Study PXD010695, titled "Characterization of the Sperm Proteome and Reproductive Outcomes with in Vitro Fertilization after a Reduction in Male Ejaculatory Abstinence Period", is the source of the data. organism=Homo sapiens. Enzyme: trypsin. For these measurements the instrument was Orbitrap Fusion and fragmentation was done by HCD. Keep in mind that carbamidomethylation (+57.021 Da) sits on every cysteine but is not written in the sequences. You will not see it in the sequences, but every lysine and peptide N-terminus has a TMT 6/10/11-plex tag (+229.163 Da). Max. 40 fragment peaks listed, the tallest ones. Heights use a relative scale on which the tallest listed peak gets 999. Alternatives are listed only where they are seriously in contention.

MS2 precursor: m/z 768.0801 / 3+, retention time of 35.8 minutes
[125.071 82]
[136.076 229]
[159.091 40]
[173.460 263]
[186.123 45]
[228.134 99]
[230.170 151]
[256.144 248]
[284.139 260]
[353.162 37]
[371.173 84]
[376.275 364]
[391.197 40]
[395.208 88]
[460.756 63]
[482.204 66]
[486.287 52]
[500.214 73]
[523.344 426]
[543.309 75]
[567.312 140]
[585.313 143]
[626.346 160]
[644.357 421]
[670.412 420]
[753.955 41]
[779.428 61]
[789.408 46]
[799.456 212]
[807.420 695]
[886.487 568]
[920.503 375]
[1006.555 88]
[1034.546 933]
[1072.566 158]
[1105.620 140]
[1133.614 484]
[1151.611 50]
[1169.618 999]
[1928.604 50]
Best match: QGAGTYLNVPWSEFFK
Probability: 99%
Modifications: only the fixed ones; Elemental formula: C104[13C]8H162N22[15N]2O28; Mass error: -0.6 ppm; Share of listed intensity explained: 91%; Cleavages seen: 13 of 15; Protein match: L-fucose kinase (FCSK, Q8N0W3); Protein positions: 449-464; Protein's organism: Homo sapiens; Precursor neutral mass: 2301.218 Da; Residues the ladder does not order: Q1-A3
Fragment ions:
- 376.275: y1
- 523.344: y2
- 670.412: y3
- 799.456: y4
- 886.487: y5
- 1072.566: y6
- 1169.618: y7
- 585.313: y7²⁺
- 486.287: b3
- 543.309: b4
- 644.357: b5
- 807.420: b6
- 920.503: b7
- 1034.546: b8
- 1133.614: b9
- 1151.611: y7-H2O
- 626.346: b5-H2O
- 789.408: b6-H2O
- 779.428: a6
- 1006.555: a8
- 1105.620: a9
- 228.134: int. LN
- 256.144: int. PW-CO
- 284.139: int. PW
- 353.162: int. PWS-H2O
- 371.173: int. PWS
- 391.197: int. YLN
- 500.214: int. PWSE
- 136.076: imm. Y
- 159.091: imm. W
- 230.170: intact tag